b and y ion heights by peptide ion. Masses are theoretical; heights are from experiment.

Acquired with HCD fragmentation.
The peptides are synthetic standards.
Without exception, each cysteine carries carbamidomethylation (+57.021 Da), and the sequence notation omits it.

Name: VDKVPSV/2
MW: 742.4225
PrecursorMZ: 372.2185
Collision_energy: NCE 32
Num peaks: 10
118.09 19 y(1)
205.12 18 y(2)
215.10 6 b(2)
302.17 100 y(3)
343.20 44 b(3)
401.24 7 y(4)
442.27 22 b(4)
529.33 3 y(5)
626.35 6 b(6)
644.36 10 y(6)

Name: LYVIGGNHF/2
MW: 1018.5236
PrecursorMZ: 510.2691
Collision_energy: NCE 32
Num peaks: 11
166.09 26 y(1)
277.15 100 b(2)
303.15 35 y(2)
322.66 3 y(6)²⁺
376.22 16 b(3)
417.19 6 y(3)
474.21 7 y(4)
531.23 69 y(5)
644.32 78 y(6)
743.38 72 y(7)
906.45 15 y(8)

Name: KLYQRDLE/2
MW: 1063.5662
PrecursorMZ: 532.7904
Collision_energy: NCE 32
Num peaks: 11
148.06 5 y(1)
242.19 6 b(2)
261.14 3 y(2)
402.72 11 b(6)²⁺
405.25 1 b(3)
459.26 5 b(7)²⁺
660.33 16 y(5)
804.44 3 b(6)
823.39 100 y(6)
917.52 1 b(7)
936.48 73 y(7)

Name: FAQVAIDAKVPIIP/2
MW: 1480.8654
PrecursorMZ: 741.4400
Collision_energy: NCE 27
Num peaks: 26
116.07 100 y(1)
219.11 11 b(2)
229.15 42 y(2)
347.17 66 b(3)
439.29 20 y(4)
446.24 25 b(4)
472.76 2 b(9)²⁺
517.28 30 b(5)
522.30 7 b(10)²⁺
538.36 3 y(5)
570.82 36 b(11)²⁺
627.37 17 b(12)²⁺
630.36 20 b(6)
666.45 3 y(6)
683.91 6 b(13)²⁺
745.39 7 b(7)
816.43 10 b(8)
852.52 10 y(8)
944.52 8 b(9)
965.60 10 y(9)
1036.64 12 y(10)
1043.59 49 b(10)
1135.71 5 y(11)
1140.64 2 b(11)
1253.73 47 b(12)
1366.81 27 b(13)

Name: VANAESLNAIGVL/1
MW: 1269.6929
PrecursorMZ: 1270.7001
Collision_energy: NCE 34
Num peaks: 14
132.10 2 y(1)
171.11 19 b(2)
231.17 3 y(2)
285.16 87 b(3)
288.19 4 y(3)
356.19 94 b(4)
401.28 5 y(4)
485.24 44 b(5)
572.27 29 b(6)
685.35 21 b(7)
799.39 27 b(8)
870.43 100 b(9)
983.52 3 b(10)
1040.54 3 b(11)

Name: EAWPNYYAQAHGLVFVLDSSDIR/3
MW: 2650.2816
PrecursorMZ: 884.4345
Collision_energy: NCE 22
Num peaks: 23
201.09 3 b(2)
288.20 4 y(2)
387.17 16 b(3)
526.27 2 y(9)²⁺
577.29 3 y(5)
692.32 5 y(6)
751.35 1 b(13)²⁺
764.91 1 y(14)²⁺
800.88 2 b(14)²⁺
805.41 7 y(7)
828.94 1 y(15)²⁺
864.46 5 y(16)²⁺
874.41 1 b(15)²⁺
904.47 3 y(8)
923.95 2 b(16)²⁺
945.99 11 y(17)²⁺
1027.52 4 y(18)²⁺
1051.54 5 y(9)
1084.54 5 y(19)²⁺
1125.04 2 b(20)²⁺
1133.07 100 y(20)²⁺
1150.61 2 y(10)
1226.11 4 y(21)²⁺

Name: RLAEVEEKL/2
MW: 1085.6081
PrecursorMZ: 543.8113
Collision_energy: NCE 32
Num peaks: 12
132.10 4 y(1)
260.20 27 y(2)
270.19 1 b(2)
341.23 2 b(3)
389.24 6 y(3)
470.27 25 b(4)
478.26 2 b(8)²⁺
518.28 1 y(4)
569.34 27 b(5)
698.38 75 b(6)
827.43 100 b(7)
955.52 9 b(8)

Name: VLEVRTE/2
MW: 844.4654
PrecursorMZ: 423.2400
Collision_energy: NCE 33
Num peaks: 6
213.16 11 b(2)
249.11 3 y(2)
405.21 6 y(3)
504.28 45 y(4)
633.32 100 y(5)
746.40 43 y(6)

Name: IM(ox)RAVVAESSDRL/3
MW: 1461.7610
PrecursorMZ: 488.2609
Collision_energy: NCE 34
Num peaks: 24
132.10 1 y(1)
209.12 2 b(3)²⁺
244.64 15 b(4)²⁺
245.63 2 y(4)²⁺
288.20 23 y(2)
289.15 3 y(5)²⁺
294.17 21 b(5)²⁺
343.70 8 b(6)²⁺
379.22 2 b(7)²⁺
403.23 12 y(3)
417.23 6 b(3)
488.26 19 b(4)
490.26 32 y(4)
577.29 100 y(5)
587.33 78 b(5)
601.83 3 y(11)²⁺
666.34 2 b(12)²⁺
675.35 7 y(12)²⁺
686.40 29 b(6)
706.34 50 y(6)
757.44 18 b(7)
777.37 57 y(7)
876.44 9 y(8)
886.48 3 b(8)

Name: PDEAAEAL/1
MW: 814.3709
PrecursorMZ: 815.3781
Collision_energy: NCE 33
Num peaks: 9
132.10 2 y(1)
203.14 4 y(2)
213.09 47 b(2)
342.13 88 b(3)
403.22 2 y(4)
413.17 100 b(4)
484.20 52 b(5)
613.25 54 b(6)
684.28 24 b(7)

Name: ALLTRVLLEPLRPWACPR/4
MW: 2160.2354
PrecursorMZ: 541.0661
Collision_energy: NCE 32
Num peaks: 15
175.12 1 y(1)
185.13 9 b(2)
384.87 4 y(9)³⁺
555.36 1 b(5)
576.81 36 y(9)²⁺
588.33 1 y(14)³⁺
622.02 21 y(15)³⁺
641.33 9 y(10)²⁺
659.71 100 y(16)³⁺
697.41 9 y(17)³⁺
697.87 11 y(11)²⁺
754.41 4 y(12)²⁺
767.51 4 b(7)
786.37 4 y(6)
803.95 1 y(13)²⁺